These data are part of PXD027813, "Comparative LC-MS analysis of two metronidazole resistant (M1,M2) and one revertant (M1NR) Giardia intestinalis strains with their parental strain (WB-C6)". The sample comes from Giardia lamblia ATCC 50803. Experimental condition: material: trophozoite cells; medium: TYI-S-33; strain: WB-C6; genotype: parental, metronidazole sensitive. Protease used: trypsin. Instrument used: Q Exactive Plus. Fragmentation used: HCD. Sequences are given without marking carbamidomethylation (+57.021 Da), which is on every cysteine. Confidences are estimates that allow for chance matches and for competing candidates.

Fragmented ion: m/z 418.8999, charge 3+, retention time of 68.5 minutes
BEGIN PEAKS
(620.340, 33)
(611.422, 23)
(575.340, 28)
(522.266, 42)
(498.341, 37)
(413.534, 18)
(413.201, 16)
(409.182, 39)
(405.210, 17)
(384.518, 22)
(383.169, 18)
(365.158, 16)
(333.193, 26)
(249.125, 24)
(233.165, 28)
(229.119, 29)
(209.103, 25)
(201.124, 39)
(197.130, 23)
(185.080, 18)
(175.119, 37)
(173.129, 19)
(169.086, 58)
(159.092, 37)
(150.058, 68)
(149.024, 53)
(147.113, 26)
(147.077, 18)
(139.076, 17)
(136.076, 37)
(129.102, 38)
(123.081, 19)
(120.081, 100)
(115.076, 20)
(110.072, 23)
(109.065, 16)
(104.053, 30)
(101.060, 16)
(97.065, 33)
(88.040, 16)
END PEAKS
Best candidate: AHAELLSSLWK
Estimated probability: 0.99
Competing matches: none found
Modified residues: none
Elemental formula: C58H91N15O16
Precursor mass error: +0.8 ppm
Share of listed intensity explained: 25%
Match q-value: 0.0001
Species: Giardia intestinalis
Measured neutral mass: 1253.678 Da
Fragment annotation:
110.072 H immonium
129.102 y(1)-H2O
147.113 y(1)
159.092 W immonium
209.103 b(2)
333.193 y(2)
405.210 b(8)++
409.182 b(4)
522.266 b(5)
620.340 y(5)